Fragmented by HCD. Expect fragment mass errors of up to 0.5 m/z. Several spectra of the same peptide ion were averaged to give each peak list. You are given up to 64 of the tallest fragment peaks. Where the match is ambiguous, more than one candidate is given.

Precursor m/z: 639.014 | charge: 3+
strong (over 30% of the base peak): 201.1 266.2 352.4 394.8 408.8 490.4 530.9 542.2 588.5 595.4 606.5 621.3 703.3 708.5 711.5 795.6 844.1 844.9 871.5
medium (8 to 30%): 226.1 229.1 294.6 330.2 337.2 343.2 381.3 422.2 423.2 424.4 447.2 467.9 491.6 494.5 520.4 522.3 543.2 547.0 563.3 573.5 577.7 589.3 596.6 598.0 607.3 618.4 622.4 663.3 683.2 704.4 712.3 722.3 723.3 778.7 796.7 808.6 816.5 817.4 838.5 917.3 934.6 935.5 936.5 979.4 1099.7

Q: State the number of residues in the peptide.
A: 17 residues.

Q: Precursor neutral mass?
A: The neutral mass is 1914.020 Da, from (m/z − 1.00728) × 3.

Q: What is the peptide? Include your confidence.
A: EVPPQAGHDIYLTLDL(+6.02)K
Assignment confidence: confident
Competing matches: none found

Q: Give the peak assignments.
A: 201.1 a2, 229.1 b2, 266.2 y2, 381.3 y3, 408.8 b8(2+), 423.2 b4, 494.5 y4, 530.9 y14(3+), 563.3 y15(3+), 595.4 y5, 596.6 y5+i, 683.2 y12(2+), 708.5 y6, 711.5 b13(2+), 795.6 y14(2+), 816.5 b8, 844.1 y15(2+), 871.5 y7, 1099.7 y9

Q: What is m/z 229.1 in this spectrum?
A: Ion b2 is the peak at m/z 229.1: the first 2 residues (EV), charge 1+.

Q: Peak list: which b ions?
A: b2, b4, b8 and b13.